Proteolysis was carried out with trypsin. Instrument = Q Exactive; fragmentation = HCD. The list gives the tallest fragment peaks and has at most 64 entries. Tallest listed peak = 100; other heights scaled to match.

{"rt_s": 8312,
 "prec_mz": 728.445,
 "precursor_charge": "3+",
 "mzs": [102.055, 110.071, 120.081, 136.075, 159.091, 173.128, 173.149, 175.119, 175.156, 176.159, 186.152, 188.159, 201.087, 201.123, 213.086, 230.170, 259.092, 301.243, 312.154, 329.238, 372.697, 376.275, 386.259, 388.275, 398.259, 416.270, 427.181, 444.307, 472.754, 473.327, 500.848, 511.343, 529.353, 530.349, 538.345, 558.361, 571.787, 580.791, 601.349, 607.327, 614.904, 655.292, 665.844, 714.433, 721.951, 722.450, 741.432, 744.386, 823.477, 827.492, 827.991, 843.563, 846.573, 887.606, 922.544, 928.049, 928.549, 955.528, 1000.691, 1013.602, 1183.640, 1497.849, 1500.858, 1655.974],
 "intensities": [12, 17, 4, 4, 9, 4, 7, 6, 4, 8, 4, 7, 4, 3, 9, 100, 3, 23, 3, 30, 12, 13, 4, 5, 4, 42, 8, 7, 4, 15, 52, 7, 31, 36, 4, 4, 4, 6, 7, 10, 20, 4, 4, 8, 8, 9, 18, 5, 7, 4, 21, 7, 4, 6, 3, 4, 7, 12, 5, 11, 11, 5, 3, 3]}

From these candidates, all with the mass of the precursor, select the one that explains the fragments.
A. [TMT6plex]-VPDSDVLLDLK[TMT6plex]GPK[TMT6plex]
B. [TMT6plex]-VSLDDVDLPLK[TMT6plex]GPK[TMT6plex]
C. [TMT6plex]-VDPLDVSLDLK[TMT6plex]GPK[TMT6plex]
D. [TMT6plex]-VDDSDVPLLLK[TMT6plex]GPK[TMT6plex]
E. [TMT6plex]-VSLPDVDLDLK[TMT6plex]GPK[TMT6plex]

E, namely [TMT6plex]-VSLPDVDLDLK[TMT6plex]GPK[TMT6plex]. Matched b and y ions: 14 for A, 14 for B, 14 for C, 11 for D and 19 for E.

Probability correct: 0.99
Peak identities:
- 173.128: int(SL-CO)
- 201.123: int(SL)
- 213.086: int(PD)
- 230.170: intact tag
- 301.243: a1
- 312.154: int(PDV)
- 329.238: b1
- 376.275: y1
- 388.275: a2
- 398.259: b2-H2O
- 416.270: b2
- 427.181: int(PDVD)
- 444.307: y4 2+
- 473.327: y2
- 500.848: y5 2+
- 511.343: b3-H2O
- 529.353: b3
- 530.349: y3
- 558.361: y6 2+
- 614.904: y7 2+
- 655.292: int(PDVDLD)
- 721.951: y9 2+
- 722.450: y9 2+ iso1
- 741.432: b5
- 827.492: b11 2+
- 827.991: y11 2+
- 887.606: y4
- 928.049: y13 2+
- 928.549: y13 2+ iso1
- 955.528: b7
- 1000.691: y5
- 1183.640: b9
Likely co-fragmented peptide: [TMT6plex]-TFEHVTSEIGAEEAEEVGVEHLLR (4+), giving y1 175.119, y4 538.345, b3 607.327, b4 744.386, y7 823.477, y8 922.544